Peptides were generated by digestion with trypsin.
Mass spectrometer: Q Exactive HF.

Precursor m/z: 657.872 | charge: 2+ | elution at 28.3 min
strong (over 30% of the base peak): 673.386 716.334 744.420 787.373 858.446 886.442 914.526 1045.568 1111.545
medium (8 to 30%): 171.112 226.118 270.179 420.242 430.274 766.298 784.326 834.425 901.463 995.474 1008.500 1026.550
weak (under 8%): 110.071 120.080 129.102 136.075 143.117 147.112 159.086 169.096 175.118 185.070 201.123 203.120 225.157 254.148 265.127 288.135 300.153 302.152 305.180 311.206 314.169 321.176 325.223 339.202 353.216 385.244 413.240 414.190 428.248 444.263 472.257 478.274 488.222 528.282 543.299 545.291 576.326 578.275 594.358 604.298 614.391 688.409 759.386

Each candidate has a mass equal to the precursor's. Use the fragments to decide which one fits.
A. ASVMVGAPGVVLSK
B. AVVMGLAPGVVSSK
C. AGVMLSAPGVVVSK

Select B (AVVMGLAPGVVSSK).

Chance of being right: 99%
Fragment matches: 129.102 y1-H2O | 143.117 a2 | 147.112 y1 | 171.112 b2 | 226.118 int(APG) | 254.148 int(PGV) | 270.179 b3 | 288.135 int(VMG) | 302.152 int(MGL) | 321.176 y3 | 339.202 int(GLAP) | 353.216 int(PGVV) | 420.242 y4 | 576.326 y6 | 673.386 y7 | 744.420 y8 | 914.526 y10 | 1045.568 y11